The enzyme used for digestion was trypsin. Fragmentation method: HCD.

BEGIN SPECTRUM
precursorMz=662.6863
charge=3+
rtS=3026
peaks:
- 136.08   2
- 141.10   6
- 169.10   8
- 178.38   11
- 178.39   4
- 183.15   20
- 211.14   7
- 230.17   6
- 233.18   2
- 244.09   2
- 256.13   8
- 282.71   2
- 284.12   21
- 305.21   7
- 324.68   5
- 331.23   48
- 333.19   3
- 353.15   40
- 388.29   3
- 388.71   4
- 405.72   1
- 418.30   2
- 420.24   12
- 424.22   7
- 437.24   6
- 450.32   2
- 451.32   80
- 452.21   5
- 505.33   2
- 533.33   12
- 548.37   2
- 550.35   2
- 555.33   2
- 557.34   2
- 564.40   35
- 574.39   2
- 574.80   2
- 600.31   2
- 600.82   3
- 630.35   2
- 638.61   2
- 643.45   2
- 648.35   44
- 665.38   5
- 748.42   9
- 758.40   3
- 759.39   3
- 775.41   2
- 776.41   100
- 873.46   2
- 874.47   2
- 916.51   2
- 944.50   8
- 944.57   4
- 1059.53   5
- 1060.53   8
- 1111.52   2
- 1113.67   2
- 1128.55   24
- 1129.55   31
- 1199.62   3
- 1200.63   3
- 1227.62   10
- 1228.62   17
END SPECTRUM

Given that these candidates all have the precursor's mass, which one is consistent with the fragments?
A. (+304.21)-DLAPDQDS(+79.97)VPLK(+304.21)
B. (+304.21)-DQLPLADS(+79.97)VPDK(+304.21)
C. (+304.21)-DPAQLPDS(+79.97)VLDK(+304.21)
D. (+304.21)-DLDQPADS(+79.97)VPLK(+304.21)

(+304.21)-DLDQPADS(+79.97)VPLK(+304.21), choice D.

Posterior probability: 99%
Annotation: {"141.10": "internal-PA-CO", "169.10": "internal-PA", "183.15": "internal-PL-CO", "211.14": "internal-PL", "244.09": "internal-DQ", "282.71": "y2(2+)", "284.12": "internal-PAD", "305.21": "whole tag", "331.23": "y3(2+)", "420.24": "b1", "451.32": "y1", "505.33": "a2", "533.33": "b2", "564.40": "y2", "643.45": "y3-H2O", "648.35": "b3", "748.42": "a4", "758.40": "b4-H2O", "759.39": "b4-NH3", "776.41": "b4", "873.46": "b5", "916.51": "a6", "944.50": "b6", "944.57": "y6-H3PO4", "1059.53": "b7", "1128.55": "b8-H3PO4", "1129.55": "b8-H3PO4 13C", "1227.62": "b9-H3PO4"}